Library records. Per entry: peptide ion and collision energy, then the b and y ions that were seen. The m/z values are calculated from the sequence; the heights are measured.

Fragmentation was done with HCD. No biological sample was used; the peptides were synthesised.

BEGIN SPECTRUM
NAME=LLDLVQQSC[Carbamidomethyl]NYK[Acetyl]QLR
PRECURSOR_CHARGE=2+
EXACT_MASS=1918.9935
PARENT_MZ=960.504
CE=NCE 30
ProductMz;RelativeIntensity %;Ion
175.119;15;y1
227.175;14;b2
288.203;12;y2
342.202;100;b3
416.262;21;y3
455.286;28;b4
554.355;14;b5
586.367;19;y4
682.413;4;b6
683.830;2;y10^2
749.430;11;y5
810.472;3;b7
863.473;13;y6
1023.504;23;y7
1110.536;63;y8
1238.595;51;y9
1334.641;1;b11
1366.653;66;y10
1465.722;18;y11
1578.806;1;y12
1693.833;3;y13
END SPECTRUM

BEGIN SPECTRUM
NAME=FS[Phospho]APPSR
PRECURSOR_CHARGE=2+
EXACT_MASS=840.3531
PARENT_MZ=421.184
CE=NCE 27
ProductMz;RelativeIntensity %;Ion
175.119;6;y1
228.632;43;y4^2
264.150;1;y5^2
315.074;8;b2
359.204;21;y3
456.257;100;y4
527.294;28;y5
694.292;7;y6
END SPECTRUM

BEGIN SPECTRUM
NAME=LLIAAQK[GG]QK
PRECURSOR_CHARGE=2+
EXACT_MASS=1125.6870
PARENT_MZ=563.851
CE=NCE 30
ProductMz;RelativeIntensity %;Ion
147.113;5;y1
227.175;90;b2
275.171;4;y2
340.259;16;b3
358.706;5;y5^2
394.225;6;y6^2
411.297;6;b4
450.767;28;y7^2
482.334;2;b5
507.309;6;y8^2
517.309;16;y3
645.368;19;y4
716.405;56;y5
787.442;100;y6
900.526;70;y7
1013.610;5;y8
END SPECTRUM

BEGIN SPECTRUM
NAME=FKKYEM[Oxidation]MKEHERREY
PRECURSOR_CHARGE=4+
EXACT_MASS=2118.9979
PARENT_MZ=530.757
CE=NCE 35
ProductMz;RelativeIntensity %;Ion
182.081;13;y1
276.171;17;b2
312.167;14;y4^2
445.217;20;y6^2
475.552;5;y10^3
509.739;21;y7^2
518.566;9;y11^3
572.920;29;y12^3
573.786;22;y8^2
603.968;10;b13^3
615.619;100;y13^3
616.296;37;b9^2
623.326;8;y4
639.306;22;y9^2
658.317;41;y14^3
712.824;6;y10^2
777.345;18;y11^2
858.877;33;y12^2
922.925;7;y13^2
END SPECTRUM

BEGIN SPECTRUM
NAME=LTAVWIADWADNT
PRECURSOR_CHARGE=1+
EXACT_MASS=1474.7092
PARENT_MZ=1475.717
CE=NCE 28
ProductMz;RelativeIntensity %;Ion
385.245;29;b4
571.324;100;b5
606.252;18;y5
684.408;85;b6
755.445;44;b7
792.316;14;y7
870.472;74;b8
905.400;20;y8
1056.551;75;b9
1091.479;42;y9
1127.588;55;b10
1242.615;19;b11
1356.658;20;b12
END SPECTRUM

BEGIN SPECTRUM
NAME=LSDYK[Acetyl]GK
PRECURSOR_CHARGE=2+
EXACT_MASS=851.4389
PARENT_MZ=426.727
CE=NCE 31
ProductMz;RelativeIntensity %;Ion
147.113;4;y1
201.123;15;b2
204.134;17;y2
316.150;2;b3
374.240;41;y3
537.303;38;y4
652.330;48;y5
739.362;100;y6
END SPECTRUM